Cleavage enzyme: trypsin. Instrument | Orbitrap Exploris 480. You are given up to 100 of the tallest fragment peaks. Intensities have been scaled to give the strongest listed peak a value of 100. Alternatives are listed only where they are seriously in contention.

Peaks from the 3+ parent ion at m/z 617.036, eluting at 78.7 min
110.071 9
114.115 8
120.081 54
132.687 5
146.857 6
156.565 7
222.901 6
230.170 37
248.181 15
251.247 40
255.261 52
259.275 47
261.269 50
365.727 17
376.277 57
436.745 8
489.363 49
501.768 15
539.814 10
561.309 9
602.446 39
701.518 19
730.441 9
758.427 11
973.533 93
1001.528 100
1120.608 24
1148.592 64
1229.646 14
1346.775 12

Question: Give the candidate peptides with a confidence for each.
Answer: (tmt)-RTAAENEFVLLK(tmt)
How sure: 0.99
Alternative assignments: none close

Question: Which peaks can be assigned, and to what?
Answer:
Imm-F 120.081
intact tag 230.170
y1 376.277
b6^2 436.745
y2 489.363
y3 602.446
y4 701.518
a7 973.533
b7 1001.528
a8 1120.608
b8 1148.592
b9-H2O 1229.646

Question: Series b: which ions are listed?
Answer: b6, b7 and b8.

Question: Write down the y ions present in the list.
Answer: y1, y2, y3 and y4.